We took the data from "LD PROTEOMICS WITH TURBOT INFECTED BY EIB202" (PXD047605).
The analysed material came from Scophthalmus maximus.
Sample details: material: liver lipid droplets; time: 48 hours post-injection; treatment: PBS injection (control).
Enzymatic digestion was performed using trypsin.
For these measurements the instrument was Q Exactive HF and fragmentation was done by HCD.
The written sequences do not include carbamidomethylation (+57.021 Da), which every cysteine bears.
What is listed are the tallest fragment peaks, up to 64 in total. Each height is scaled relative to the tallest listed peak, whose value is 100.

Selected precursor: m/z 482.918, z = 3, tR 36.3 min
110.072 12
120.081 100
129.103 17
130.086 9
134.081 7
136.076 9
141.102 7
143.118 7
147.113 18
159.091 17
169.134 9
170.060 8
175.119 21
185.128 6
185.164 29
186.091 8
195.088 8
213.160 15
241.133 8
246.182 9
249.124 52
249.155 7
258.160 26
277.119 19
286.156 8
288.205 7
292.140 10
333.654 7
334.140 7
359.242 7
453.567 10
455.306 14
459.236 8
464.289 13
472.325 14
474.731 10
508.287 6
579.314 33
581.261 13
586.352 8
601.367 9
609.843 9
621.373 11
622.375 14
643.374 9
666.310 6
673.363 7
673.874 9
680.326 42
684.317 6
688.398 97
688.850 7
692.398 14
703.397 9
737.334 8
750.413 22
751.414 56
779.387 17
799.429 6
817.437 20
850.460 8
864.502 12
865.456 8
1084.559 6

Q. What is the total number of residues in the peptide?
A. 14 residues long.

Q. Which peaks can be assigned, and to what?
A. y1 (147.113), y2 (246.182), y4 (464.289), y5 (579.314), y6 (692.398), y8 (850.460), y10 (1084.559), y13(3+) (459.236), y1-18 (129.103), y1-17 (130.086), b8-18 (737.334), a2 (141.102), int. PGH (292.140), int. DAF (334.140), imm(H) (110.072), imm(F) (120.081)

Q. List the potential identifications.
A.
#1 APGHFSGTLDAFVK (99%)
Looks chimeric with: FESELAIR (2+), giving y1 (175.119), b2 (277.119), y2 (288.205), y3 (359.242), y4 (472.325), y5 (601.367), y6 (688.398), y7 (817.437)